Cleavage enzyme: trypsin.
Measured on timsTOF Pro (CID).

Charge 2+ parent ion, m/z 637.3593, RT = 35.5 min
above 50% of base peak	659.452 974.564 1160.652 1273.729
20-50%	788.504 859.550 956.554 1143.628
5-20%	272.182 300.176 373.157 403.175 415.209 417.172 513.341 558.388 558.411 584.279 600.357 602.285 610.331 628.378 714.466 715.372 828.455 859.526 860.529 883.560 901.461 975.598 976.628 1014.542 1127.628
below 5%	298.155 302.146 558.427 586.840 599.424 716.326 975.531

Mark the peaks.
558.39: y5 | 659.45: y6 | 788.50: y7 | 859.53: y8 | 974.56: y9 | 1160.65: y10 | 300.18: b2 | 415.21: b3 | 716.33: b6 | 901.46: b8 | 1014.54: b9 | 1127.63: b10 | 956.55: y9-H2O | 1143.63: y10-NH3 | 272.18: a2 | 1273.73: precursor | 373.16: WDA internal

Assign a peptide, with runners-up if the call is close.
#1 IWDAETGKLLK [secure]